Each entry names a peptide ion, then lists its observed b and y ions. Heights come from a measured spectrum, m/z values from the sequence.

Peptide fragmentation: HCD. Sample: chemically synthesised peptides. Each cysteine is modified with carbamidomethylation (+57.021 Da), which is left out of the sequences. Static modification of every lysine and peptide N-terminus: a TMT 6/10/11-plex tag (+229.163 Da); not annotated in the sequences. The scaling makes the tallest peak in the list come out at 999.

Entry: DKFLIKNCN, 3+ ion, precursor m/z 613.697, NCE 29
133.061 140 y1
293.091 180 y2
345.197 799 b1
351.731 350 b2++
407.134 80 y3
425.265 529 b3++
481.807 999 b4++
538.349 569 b5++
716.978 160 b6++
747.947 260 y8++
764.392 310 y4
774.000 50 b7++
849.523 50 b3
877.476 140 y5
962.608 70 b4
990.560 80 y6
1075.692 60 b5

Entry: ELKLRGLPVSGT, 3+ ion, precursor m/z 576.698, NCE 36
120.066 475 y1
177.087 279 y2
264.119 65 y3
359.213 131 b1
415.281 98 b3++
460.240 164 y5
471.823 98 b4++
549.874 180 b5++
578.384 147 b6++
628.898 49 y10++
634.926 508 b7++
683.453 590 b8++
685.440 164 y11++
732.987 999 b9++
776.503 655 b10++
805.014 426 b11++
899.531 49 y9
1268.845 16 b7

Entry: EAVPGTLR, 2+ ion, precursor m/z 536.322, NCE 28
175.119 589 y1
288.203 40 y2
359.213 280 b1
430.250 260 b2
529.318 999 b3
543.325 380 y5
642.393 90 y6
683.393 90 b5
713.430 230 y7
784.440 210 b6
897.524 180 b7

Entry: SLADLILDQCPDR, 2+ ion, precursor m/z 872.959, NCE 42
175.119 729 y1
290.146 20 y2
317.202 519 b1
387.199 190 y3
430.286 260 b2
501.323 130 b3
547.229 70 y4
616.350 999 b4
675.288 659 y5
729.434 500 b5
790.315 60 y6
842.518 230 b6
903.399 50 y7
955.603 40 b7
1016.483 40 y8
1070.630 100 b8
1129.567 190 y9
1244.594 40 y10
1315.631 20 y11

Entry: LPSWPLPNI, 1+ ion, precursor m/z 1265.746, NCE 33
246.145 50 y2
343.198 859 y3
343.254 999 b1
440.307 80 b2
456.282 60 y4
527.339 500 b3
553.334 440 y5
713.418 999 b4
739.414 140 y6
810.471 110 b5
923.555 719 b6
1134.651 60 b8

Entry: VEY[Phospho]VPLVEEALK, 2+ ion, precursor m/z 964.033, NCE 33
329.239 569 b1
376.276 709 y1
458.281 410 b2
459.279 40 y6++
489.360 280 y2
560.397 310 y3
564.347 30 y8++
689.440 230 y4
701.311 500 b3
800.379 999 b4
818.482 290 y5
897.432 40 b5
917.551 240 y6
1010.516 190 b6
1030.635 50 y7
1109.584 180 b7
1127.687 909 y8
1226.756 130 y9
1238.627 80 b8
1367.670 80 b9
1438.707 100 b10
1469.785 90 y10
1551.791 90 b11
1598.828 90 y11

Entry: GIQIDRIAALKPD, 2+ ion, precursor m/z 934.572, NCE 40
231.098 420 y2
287.192 639 b1
400.276 699 b2
528.334 999 b3
548.837 70 b8++
556.853 450 y8++
584.356 80 b9++
588.355 260 y3
640.898 90 b10++
641.418 380 b4
701.440 100 y4
734.938 90 y11++
756.445 739 b5
819.527 380 b11++
843.514 180 y6
912.546 230 b6
956.598 300 y7
1096.668 160 b8
1112.699 210 y8
1280.789 260 b10

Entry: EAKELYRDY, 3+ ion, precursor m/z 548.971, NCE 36
182.081 180 y1
297.108 120 y2
359.213 240 b1
394.258 180 b3++
430.250 100 b2
453.209 100 y3
458.779 999 b4++
515.321 999 b5++
596.853 639 b6++
608.332 90 y7++
616.273 80 y4
643.851 380 y8++
729.357 290 y5
858.399 60 y6